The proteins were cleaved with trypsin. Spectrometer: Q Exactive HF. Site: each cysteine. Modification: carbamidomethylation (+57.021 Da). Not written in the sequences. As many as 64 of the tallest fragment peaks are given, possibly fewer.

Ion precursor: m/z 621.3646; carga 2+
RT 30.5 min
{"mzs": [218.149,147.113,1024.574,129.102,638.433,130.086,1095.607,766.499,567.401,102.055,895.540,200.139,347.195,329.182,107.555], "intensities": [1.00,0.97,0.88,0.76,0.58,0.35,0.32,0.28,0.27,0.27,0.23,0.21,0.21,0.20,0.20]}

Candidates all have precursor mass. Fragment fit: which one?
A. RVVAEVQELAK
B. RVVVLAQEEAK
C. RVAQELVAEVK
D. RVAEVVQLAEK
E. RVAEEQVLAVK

B

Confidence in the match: 99%
Annotated peaks:
147.113: y1
218.149: y2
347.195: y3
567.401: b5
638.433: b6
766.499: b7
895.540: b8
1024.574: b9
1095.607: b10
129.102: y1-H2O
130.086: y1-NH3
200.139: y2-H2O
329.182: y3-H2O
102.055: imm E